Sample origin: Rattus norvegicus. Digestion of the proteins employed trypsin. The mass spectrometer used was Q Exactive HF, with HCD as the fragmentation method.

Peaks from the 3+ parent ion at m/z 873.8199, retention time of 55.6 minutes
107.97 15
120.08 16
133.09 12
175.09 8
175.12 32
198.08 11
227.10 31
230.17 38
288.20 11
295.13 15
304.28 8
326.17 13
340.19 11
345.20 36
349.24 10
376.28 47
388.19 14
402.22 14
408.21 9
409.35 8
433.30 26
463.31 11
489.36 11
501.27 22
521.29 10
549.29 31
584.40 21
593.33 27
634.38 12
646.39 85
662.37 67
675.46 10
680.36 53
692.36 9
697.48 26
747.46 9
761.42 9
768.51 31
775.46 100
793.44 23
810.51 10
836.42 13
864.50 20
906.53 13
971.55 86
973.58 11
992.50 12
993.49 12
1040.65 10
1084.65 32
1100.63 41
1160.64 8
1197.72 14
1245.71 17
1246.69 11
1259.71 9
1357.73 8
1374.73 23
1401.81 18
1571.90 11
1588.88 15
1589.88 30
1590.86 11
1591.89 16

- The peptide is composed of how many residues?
  20 residues.

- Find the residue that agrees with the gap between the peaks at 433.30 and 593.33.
  A gap of 160.03 fits cysteine (C) with carbamidomethylation, residue mass 160.03.

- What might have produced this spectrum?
  [TMT6plex]-GILAIAWSM[Oxidation]ADPELLLSC[Carbamidomethyl]GK[TMT6plex] (0.99)

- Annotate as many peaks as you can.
  230.17 = whole tag, 376.28 = y1, 433.30 = y2, 584.40 = b4, 593.33 = y3, 680.36 = y4, 697.48 = b5, 768.51 = b6, 793.44 = y5, 906.53 = y6, 1245.71 = y9, 1259.71 = b10, 1374.73 = b11
Another precursor seems to contribute: [TMT6plex]-DGFLLPIDLSSLAR [z=2] - 175.12 = y1, 402.22 = b2, 549.29 = b3, 646.39 = y6, 662.37 = b4, 761.42 = y7, 775.46 = b5, 971.55 = y9, 1100.63 = b8, 1197.72 = y11, 1401.81 = y13